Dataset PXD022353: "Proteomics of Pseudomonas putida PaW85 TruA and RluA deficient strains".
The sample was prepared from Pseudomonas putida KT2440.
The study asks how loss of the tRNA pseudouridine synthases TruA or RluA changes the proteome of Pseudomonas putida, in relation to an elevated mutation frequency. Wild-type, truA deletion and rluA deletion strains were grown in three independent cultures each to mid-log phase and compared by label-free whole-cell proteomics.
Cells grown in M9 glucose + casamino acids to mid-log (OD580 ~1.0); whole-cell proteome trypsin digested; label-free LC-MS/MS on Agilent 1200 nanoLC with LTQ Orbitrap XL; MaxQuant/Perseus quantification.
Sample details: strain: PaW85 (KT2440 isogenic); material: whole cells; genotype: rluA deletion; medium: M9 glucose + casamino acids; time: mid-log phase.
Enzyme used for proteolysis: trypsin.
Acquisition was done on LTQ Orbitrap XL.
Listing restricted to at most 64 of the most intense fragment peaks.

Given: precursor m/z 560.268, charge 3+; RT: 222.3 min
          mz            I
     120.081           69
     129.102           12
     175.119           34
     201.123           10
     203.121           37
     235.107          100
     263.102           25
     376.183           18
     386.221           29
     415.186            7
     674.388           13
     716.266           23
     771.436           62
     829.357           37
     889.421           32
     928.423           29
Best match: DFFDLIVIDEC(cam)HR
ID confidence: 0.90
Modifications: carbamidomethylation on C11
Elemental formula: C75H111N19O23S
Calculated monoisotopic mass: 1677.7821 Da
Explained intensity: 64%
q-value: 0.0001
Source protein: Type I restriction enzyme EcoAI R protein (hsdR, Q88DS9)
Location: 281-293
Neutral mass: 1677.782 Da
Residues the ladder does not order: D1-F2, F3-I6, D9-H12
Peaks accounted for: a(2) 235.107 | imm. F 120.081 | y(6) 829.357 | y(1) 175.119 | y(7) 928.423 | b(2) 263.102 | y(5) 716.266 | int FDL 376.183 | y(6)++ 415.186